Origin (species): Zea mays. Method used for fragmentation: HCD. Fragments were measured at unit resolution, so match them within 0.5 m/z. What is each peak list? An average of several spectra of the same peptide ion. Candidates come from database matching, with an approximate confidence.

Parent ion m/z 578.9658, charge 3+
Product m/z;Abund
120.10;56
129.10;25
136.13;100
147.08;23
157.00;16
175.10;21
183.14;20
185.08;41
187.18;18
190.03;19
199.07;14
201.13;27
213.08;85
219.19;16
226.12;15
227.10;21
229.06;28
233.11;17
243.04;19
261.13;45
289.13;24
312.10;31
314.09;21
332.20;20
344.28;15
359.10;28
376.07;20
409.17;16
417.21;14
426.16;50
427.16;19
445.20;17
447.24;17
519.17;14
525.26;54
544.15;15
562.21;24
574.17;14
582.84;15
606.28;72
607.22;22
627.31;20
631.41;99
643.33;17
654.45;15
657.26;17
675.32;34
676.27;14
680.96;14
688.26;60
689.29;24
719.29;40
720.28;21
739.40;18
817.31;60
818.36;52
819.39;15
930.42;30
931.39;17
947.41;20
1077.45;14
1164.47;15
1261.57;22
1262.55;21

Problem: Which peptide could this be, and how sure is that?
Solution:
1. LAM(ox)TELIEVISEENK 0.99

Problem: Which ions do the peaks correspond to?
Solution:
- y1, 147.08
- y2, 261.13
- y4, 519.17
- y5, 606.28
- y6, 719.29
- y8, 947.41
- b2, 185.08
- b3, 332.20
- b5, 562.21
- b6, 675.32
- y1-H2O, 129.10
- y8-NH3, 930.42
- b3-H2O, 314.09
- b5-H2O, 544.15
- b6-H2O, 657.26
- a2, 157.00
- y5 iso1, 607.22
- b6 iso1, 676.27
- y6 iso1, 720.28
- y8-NH3 iso1, 931.39

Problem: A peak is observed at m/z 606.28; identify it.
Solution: The ion observed at m/z 606.28 is y5. It represents the last 5 residues (SEENK), charge 1+.